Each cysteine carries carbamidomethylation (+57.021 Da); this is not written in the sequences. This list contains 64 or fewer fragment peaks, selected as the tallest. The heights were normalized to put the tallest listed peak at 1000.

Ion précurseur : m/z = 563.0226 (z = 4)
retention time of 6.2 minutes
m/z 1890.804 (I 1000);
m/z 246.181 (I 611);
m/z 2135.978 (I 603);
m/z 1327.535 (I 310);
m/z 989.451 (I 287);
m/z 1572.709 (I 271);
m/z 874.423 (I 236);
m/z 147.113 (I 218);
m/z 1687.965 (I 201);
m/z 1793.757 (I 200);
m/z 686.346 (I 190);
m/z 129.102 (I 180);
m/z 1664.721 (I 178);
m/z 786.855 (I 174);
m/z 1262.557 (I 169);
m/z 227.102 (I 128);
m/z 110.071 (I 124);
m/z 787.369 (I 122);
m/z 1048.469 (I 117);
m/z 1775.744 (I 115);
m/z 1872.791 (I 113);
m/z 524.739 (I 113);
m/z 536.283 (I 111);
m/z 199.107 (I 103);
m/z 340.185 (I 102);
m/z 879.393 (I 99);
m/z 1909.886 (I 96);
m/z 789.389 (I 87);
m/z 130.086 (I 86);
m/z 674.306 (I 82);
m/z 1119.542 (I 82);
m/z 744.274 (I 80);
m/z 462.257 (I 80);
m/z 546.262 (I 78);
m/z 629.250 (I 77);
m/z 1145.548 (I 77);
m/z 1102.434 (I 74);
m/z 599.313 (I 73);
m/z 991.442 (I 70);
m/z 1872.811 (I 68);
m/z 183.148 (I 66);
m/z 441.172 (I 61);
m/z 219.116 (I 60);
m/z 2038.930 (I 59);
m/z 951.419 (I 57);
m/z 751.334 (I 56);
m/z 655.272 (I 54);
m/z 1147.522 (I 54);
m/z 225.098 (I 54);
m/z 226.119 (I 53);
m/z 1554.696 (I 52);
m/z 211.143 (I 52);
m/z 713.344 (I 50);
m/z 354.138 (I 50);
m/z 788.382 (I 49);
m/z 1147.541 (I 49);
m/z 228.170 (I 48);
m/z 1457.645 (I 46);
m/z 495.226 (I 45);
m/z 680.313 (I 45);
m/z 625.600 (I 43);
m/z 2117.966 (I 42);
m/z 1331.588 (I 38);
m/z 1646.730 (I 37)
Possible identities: {"LPELSHPQSDGVDSTSHTDVK": "99%"}
Modified residues: none | Formula: C94H149N27O37 | Calculated mass: 2248.0608 Da | Explained intensity: 52% | Bonds covered: 13 of 20 | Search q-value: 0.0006
Peak identities: 110.071 H immonium, 129.102 y1-H2O, 130.086 y1-NH3, 147.113 y1, 183.148 a2, 199.107 internal PE-CO, 211.143 b2, 225.098 internal SH, 226.119 internal PQ, 227.102 internal PE, 228.170 y2-H2O, 246.181 y2, 340.185 b3, 354.138 internal HTD, 441.172 internal SHTD, 462.257 y4, 495.226 y9^2+, 599.313 y5, 674.306 y13^2+, 680.313 y19^3+, 686.346 y6, 786.855 y15^2+, 874.423 y8, 989.451 y9, 1145.548 y11, 1457.645 y14-H2O, 1554.696 y15-H2O, 1572.709 y15, 1909.886 y18, 2038.930 y19, 2117.966 y20-H2O, 2135.978 y20

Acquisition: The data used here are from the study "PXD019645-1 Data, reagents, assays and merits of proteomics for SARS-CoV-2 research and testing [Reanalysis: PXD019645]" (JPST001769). The protein sample was treated with trypsin for digestion. Run on Orbitrap Fusion Lumos.